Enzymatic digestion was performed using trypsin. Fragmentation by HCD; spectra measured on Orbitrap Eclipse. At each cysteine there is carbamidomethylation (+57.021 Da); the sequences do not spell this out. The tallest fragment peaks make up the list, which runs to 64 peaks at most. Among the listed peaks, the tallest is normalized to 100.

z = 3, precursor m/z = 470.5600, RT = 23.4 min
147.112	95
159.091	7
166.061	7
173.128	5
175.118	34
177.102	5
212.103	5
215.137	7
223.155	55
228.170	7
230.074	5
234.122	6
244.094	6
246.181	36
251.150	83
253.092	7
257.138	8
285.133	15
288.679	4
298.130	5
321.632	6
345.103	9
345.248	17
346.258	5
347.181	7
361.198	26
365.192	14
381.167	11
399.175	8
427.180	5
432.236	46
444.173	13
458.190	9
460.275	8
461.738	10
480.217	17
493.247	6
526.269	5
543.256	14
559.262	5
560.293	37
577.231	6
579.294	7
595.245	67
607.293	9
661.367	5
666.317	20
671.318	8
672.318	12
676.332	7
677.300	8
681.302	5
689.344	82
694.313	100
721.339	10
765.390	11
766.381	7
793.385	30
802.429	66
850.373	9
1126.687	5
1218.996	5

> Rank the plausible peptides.
IHNQNNEQAWR
Chance of being right: 99%

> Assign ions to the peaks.
ion	m/z
b2	251.150
y5	689.344
a2	223.155
y3	432.236
y4	560.293
y1	175.118
y2	361.198
b3	365.192
y5-NH3	672.318
b6	721.339
b7	850.373
b5	607.293
y5-H2O	671.318
a5	579.294
imm W	159.091
b3-H2O	347.181
b4	493.247
Probably co-isolated: HLNDDVVK/2 at m/z 470.25, with y1 147.112, y2 246.181, y3 345.248, y4 460.275, b4 480.217, b5 595.245, b6 694.313, b7 793.385, y7 802.429